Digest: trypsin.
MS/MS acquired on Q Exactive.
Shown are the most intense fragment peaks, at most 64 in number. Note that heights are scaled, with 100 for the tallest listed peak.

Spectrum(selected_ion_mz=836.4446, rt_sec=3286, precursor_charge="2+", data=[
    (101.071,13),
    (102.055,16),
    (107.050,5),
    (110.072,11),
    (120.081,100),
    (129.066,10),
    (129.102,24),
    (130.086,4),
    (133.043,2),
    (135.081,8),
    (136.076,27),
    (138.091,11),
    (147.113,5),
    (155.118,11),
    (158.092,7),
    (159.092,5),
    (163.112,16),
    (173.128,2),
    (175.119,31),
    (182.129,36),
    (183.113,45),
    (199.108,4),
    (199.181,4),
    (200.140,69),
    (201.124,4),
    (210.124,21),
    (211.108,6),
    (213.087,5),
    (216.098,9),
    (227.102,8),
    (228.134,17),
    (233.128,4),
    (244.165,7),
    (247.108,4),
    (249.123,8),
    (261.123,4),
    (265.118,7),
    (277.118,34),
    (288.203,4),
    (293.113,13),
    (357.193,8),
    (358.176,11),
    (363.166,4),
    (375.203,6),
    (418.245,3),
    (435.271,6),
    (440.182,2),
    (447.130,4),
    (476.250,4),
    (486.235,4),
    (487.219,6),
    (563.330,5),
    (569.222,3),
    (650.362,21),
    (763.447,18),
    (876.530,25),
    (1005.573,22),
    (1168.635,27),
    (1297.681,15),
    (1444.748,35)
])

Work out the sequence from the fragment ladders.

The precursor sits at m/z 836.4446 with charge 2+, so the neutral mass is 1670.875 Da.

y-ion series, C-terminus onward, starting at 19.018 (water plus a proton):
y1 175.119: +156.101 = R
y2 288.203: +113.084 = L/I
y3 435.271: +147.068 = F
y4 563.330: +128.059 = Q
y5 650.362: +87.032 = S
y6 763.447: +113.085 = L/I
y7 876.530: +113.083 = L/I
y8 1005.573: +129.043 = E
y9 1168.635: +163.062 = Y
y10 1297.681: +129.046 = E
y11 1444.748: +147.067 = F
Final y -> MH+: 227.13 = tentatively A + R, or L/I + N, or Q + V, order unknown

b series (read from the N-terminus; start 1.007, a proton):
b2 228.134: +227.127 = tentatively A + R, or L/I + N, or Q + V, order unknown
b3 375.203: +147.069 = F

So far the sequence reads [gap 227.127]FEYELLSQFLR, with masses in place of the unread parts. L = Leu or Ile.

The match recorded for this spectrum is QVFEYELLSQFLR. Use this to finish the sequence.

227.127 Da is QV, whose residues add up to 227.127.
Calculated mass 1670.867 Da; observed 1670.875 Da.

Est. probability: 99%
Fragment matches:
175.119,y1
288.203,y2
435.271,y3
563.330,y4
650.362,y5
763.447,y6
876.530,y7
1005.573,y8
1168.635,y9
1297.681,y10
1444.748,y11
228.134,b2
375.203,b3
158.092,y1-NH3
418.245,y3-NH3
210.124,b2-H2O
211.108,b2-NH3
357.193,b3-H2O
358.176,b3-NH3
486.235,b4-H2O
487.219,b4-NH3
101.071,a1
200.140,a2
173.128,internal-LS-CO
183.113,internal-LS-H2O
201.124,internal-LS
216.098,internal-SQ
249.123,internal-FE-CO
265.118,internal-EY-CO
277.118,internal-FE
293.113,internal-EY
363.166,internal-SQF
440.182,internal-FEY
476.250,internal-LSQF
569.222,internal-FEYE
102.055,imm. E
120.081,imm. F
136.076,imm. Y